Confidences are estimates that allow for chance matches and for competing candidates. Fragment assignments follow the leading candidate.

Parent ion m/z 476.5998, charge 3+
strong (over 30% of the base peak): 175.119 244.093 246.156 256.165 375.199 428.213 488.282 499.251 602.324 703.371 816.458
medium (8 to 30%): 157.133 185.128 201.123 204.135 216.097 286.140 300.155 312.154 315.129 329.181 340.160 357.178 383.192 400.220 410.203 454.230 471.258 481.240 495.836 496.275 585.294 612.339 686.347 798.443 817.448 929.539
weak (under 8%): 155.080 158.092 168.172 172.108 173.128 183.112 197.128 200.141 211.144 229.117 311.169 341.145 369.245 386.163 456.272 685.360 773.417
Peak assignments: 175.119 y1 +R; 246.156 y2 +A; 375.199 y3 +E; 488.282 y4 +L; 602.324 y5 +N; 703.371 y6 +T; 816.458 y7 +L; 929.539 y8 +I; 244.093 b3 +AGD; 357.178 b4 +L; 428.213 b5 +A; 499.251 b6 +A; 612.339 b7 +I; 158.092 y1-NH3; 471.258 y4-NH3; 585.294 y5-NH3; 685.360 y6-H2O; 686.347 y6-NH3; 798.443 y7-H2O; 400.220 y7-NH3++; 456.272 y8-H2O++; 410.203 b5-H2O; 481.240 b6-H2O; 216.097 a3; 329.181 a4; 157.133 int(LA-CO); 185.128 int(LA); 201.123 int(DL-CO); 229.117 int(DL); 256.165 int(LAA); 286.140 int(GDL); 300.155 int(DLA)
Top hit: AGDLAAILTNLEAR
How sure: 99%
Could also be: none close
Modifications: none
Formula: C61H106N18O21
Theoretical neutral mass: 1426.7780 Da
Bond coverage: 11 of 13
Source protein: Holliday junction branch migration complex subunit RuvB (ruvB, Q5LNT8)
Location: 92-105

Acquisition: Species in the dataset: Alteromonas macleodii and Ruegeria pomeroyi DSS-3. Sample details: strain: DSS-3; material: cells; medium: acetate. Peptides were produced with trypsin as the protease. Instrument for these spectra: Orbitrap Fusion.